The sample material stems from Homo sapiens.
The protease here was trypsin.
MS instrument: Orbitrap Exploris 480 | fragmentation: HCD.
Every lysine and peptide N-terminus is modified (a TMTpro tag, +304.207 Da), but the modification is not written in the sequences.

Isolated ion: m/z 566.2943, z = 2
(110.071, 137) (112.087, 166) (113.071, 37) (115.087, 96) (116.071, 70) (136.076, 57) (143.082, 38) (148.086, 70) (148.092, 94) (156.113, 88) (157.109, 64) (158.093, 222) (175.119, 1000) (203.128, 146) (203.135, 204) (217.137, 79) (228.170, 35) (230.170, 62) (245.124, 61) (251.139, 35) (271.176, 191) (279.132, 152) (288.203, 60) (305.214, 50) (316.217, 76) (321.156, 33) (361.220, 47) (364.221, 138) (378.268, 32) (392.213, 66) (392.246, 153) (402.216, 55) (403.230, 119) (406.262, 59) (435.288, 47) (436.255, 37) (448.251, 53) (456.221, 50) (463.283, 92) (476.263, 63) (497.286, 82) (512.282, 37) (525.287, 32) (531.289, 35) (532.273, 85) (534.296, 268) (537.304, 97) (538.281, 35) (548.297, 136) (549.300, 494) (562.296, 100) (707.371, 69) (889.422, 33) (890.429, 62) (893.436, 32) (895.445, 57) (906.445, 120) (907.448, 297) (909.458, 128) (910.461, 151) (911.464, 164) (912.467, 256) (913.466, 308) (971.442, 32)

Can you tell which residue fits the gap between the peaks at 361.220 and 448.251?
The residue matching the gap of 87.031 is serine (S), residue mass 87.032.

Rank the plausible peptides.
#1 TMM[Oxidation]SVSR: 95%

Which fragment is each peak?
112.087 Imm-R-17, 157.109 y1-18, 158.093 y1-17, 175.119 y1, 245.124 y2-17, 305.214 whole tag, 361.220 y3, 378.268 a1, 406.262 b1, 448.251 y4, 531.289 y5-64, 534.296 p-64^2+, 537.304 b2, 707.371 b4-64

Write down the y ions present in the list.
y1, y3 and y4.

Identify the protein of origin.
Nuclear nucleic acid-binding protein C1D (C1D, Q13901), residues 34 to 40.